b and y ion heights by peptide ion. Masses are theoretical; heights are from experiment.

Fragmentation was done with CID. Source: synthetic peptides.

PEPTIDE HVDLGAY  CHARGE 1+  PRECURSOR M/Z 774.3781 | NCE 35
(237.1346; 9) [b2];
(352.1616; 15) [b3];
(423.2238; 3) [y4];
(465.2456; 28) [b4];
(522.2671; 27) [b5];
(538.2507; 5) [y5];
(593.3042; 100) [b6];
(637.3192; 3) [y6]

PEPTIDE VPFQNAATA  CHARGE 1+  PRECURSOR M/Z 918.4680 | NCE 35
(262.1397; 1) [y3];
(344.1969; 5) [b3];
(472.2554; 34) [b4];
(575.2784; 18) [y6];
(586.2984; 41) [b5];
(657.3355; 64) [b6];
(722.3468; 8) [y7];
(728.3726; 100) [b7];
(819.3995; 51) [y8];
(829.4203; 79) [b8]

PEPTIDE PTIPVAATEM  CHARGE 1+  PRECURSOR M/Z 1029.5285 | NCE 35
(508.3130; 10) [b5];
(522.2228; 2) [y5];
(579.3501; 10) [b6];
(650.3872; 18) [b7];
(718.3440; 100) [y7];
(751.4349; 13) [b8];
(831.4280; 15) [y8];
(880.4775; 42) [b9]

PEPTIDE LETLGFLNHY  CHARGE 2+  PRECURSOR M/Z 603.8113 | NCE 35
(182.0812; 9) [y1];
(243.1339; 47) [b2];
(319.1401; 6) [y2];
(344.1816; 27) [b3];
(347.1714; 2) [y5++];
(375.6821; 4) [y6++];
(432.2242; 2) [y7++];
(433.1830; 21) [y3];
(457.2657; 22) [b4];
(482.7480; 18) [y8++];
(513.2744; 51) [b9++];
(514.2871; 12) [b5];
(546.2671; 46) [y4];
(547.2693; 25) [y9++];
(661.3555; 12) [b6];
(693.3355; 27) [y5];
(750.3569; 100) [y6];
(774.4396; 9) [b7];
(863.4410; 26) [y7];
(888.4825; 2) [b8];
(964.4887; 91) [y8];
(1025.5415; 12) [b9];
(1093.5312; 4) [y9]

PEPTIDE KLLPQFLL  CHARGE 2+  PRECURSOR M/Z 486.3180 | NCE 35
(242.1863; 6) [b2];
(245.1860; 6) [y2];
(355.2704; 86) [b3];
(364.2287; 6) [b6++];
(392.2544; 5) [y3];
(420.7707; 51) [b7++];
(452.3231; 1) [b4];
(580.3817; 9) [b5];
(617.3657; 100) [y5];
(727.4501; 17) [b6];
(730.4498; 11) [y6];
(840.5342; 35) [b7]

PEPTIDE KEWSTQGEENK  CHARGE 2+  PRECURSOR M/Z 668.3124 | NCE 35
(258.1448; 5) [b2];
(261.1557; 17) [y2];
(316.6556; 1) [b5++];
(390.1983; 8) [y3];
(409.1956; 3) [b7++];
(444.2242; 15) [b3];
(519.2409; 4) [y4];
(531.2562; 9) [b4];
(539.7437; 3) [y9++];
(576.2624; 34) [y5];
(595.2596; 3) [b10++];
(604.2650; 3) [y10++];
(632.3038; 7) [b5];
(704.3210; 12) [y6];
(760.3624; 19) [b6];
(805.3687; 25) [y7];
(817.3839; 3) [b7];
(892.4007; 47) [y8];
(946.4265; 26) [b8];
(1075.4691; 46) [b9];
(1078.4800; 100) [y9];
(1189.5120; 26) [b10];
(1207.5226; 88) [y10]

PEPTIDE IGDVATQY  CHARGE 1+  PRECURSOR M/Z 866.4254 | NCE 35
(286.1397; 4) [b3];
(310.1397; 5) [y2];
(385.2082; 5) [b4];
(411.1874; 20) [y3];
(456.2453; 15) [b5];
(482.2245; 12) [y4];
(557.2930; 24) [b6];
(581.2930; 5) [y5];
(685.3515; 100) [b7];
(696.3199; 2) [y6];
(753.3414; 1) [y7]

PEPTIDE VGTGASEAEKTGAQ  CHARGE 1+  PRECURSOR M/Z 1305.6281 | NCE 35
(504.2776; 13) [y5];
(602.2780; 2) [b7];
(633.3203; 9) [y6];
(673.3151; 3) [b8];
(704.3574; 16) [y7];
(802.3577; 13) [b9];
(833.4000; 4) [y8];
(920.4319; 10) [y9];
(930.4527; 27) [b10];
(991.4691; 1) [y10];
(1031.5004; 48) [b11];
(1048.4906; 10) [y11];
(1088.5219; 20) [b12];
(1149.5382; 8) [y12];
(1159.5590; 100) [b13];
(1206.5597; 3) [y13]

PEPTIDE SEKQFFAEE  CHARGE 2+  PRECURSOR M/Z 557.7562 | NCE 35
(217.0819; 22) [b2];
(277.1030; 33) [y2];
(345.1768; 9) [b3];
(348.1401; 58) [y3];
(384.1898; 3) [b6++];
(419.7083; 11) [b7++];
(449.7189; 6) [y7++];
(473.2354; 31) [b4];
(484.2296; 69) [b8++];
(495.2086; 73) [y4];
(514.2402; 5) [y8++];
(620.3038; 70) [b5];
(642.2770; 36) [y5];
(767.3723; 100) [b6];
(770.3356; 25) [y6];
(838.4094; 98) [b7];
(898.4305; 67) [y7];
(967.4520; 88) [b8]

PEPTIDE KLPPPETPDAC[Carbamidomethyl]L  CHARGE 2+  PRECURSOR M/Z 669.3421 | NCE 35
(242.1863; 16) [b2];
(292.1326; 11) [y2];
(339.2391; 4) [b3];
(363.1697; 2) [y3];
(436.2918; 2) [b4];
(523.7795; 3) [b10++];
(533.3446; 1) [b5];
(575.2494; 25) [y5];
(603.7948; 100) [b11++];
(662.3872; 5) [b6];
(676.2971; 4) [y6];
(763.4349; 21) [b7];
(805.3397; 2) [y7];
(902.3924; 10) [y8];
(975.5146; 7) [b9];
(999.4452; 20) [y9];
(1046.5516; 25) [b10];
(1096.4979; 98) [y10];
(1206.5823; 2) [b11]

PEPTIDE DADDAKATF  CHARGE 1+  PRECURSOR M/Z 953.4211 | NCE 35
(302.0983; 6) [b3];
(417.1252; 7) [b4];
(466.2660; 13) [y4];
(488.1623; 44) [b5];
(537.3031; 15) [y5];
(616.2573; 20) [b6];
(652.3301; 14) [y6];
(687.2944; 100) [b7];
(767.3570; 5) [y7];
(788.3421; 84) [b8];
(838.3941; 23) [y8]

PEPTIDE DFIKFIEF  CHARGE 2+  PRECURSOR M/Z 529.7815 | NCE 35
(166.0863; 33) [y1];
(263.1026; 46) [b2];
(295.1288; 27) [y2];
(376.1867; 26) [b3];
(408.2129; 6) [y3];
(447.2420; 81) [b7++];
(472.2680; 3) [y7++];
(504.2816; 8) [b4];
(555.2813; 8) [y4];
(651.3501; 4) [b5];
(683.3763; 46) [y5];
(764.4341; 51) [b6];
(796.4603; 75) [y6];
(893.4767; 100) [b7]

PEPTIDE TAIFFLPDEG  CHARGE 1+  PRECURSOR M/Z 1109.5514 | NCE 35
(417.1616; 16) [y4];
(433.2445; 2) [b4];
(530.2457; 18) [y5];
(580.3130; 24) [b5];
(677.3141; 9) [y6];
(693.3970; 100) [b6];
(790.4498; 3) [b7];
(824.3825; 11) [y7];
(905.4767; 3) [b8];
(937.4666; 8) [y8];
(1034.5193; 67) [b9]